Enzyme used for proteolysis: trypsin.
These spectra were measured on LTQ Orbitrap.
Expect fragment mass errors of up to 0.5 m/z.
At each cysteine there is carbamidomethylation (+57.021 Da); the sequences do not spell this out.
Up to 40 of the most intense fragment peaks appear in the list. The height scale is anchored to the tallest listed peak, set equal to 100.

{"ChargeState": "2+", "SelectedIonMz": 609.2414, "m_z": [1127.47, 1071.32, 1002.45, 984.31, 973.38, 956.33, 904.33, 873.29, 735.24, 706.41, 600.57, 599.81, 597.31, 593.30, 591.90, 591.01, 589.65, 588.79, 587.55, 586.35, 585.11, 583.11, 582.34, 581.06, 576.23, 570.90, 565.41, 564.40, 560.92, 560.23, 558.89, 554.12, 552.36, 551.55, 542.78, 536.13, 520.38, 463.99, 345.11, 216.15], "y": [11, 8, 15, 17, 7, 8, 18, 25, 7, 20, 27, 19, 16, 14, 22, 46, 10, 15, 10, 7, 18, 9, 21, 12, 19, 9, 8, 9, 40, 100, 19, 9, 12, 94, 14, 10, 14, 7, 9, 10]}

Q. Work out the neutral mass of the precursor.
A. Mass (neutral) 1216.468 Da, computed as (m/z − 1.00728) × 2.

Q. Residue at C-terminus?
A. That is lysine (K).

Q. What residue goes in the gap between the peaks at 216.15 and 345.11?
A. Gap 128.96: glutamate (E), residue mass 129.04.

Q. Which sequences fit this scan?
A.
* TNES[+79.9663]GEEMLK (99%)

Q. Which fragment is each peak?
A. 216.15 -> b2, 345.11 -> b3, 520.38 -> y4, 558.89 -> y9 2+, 560.23 -> parent-H3PO4 2+, 600.57 -> parent-H2O 2+, 706.41 -> y6, 873.29 -> y7, 904.33 -> y8-H3PO4, 973.38 -> b9-H3PO4, 1002.45 -> y8, 1071.32 -> b9

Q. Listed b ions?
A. b2, b3 and b9.

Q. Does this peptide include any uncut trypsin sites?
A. No missed cleavages.

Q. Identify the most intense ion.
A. m/z 560.23 is identified as parent-H3PO4 2+, representing the whole peptide after loss of phosphoric acid.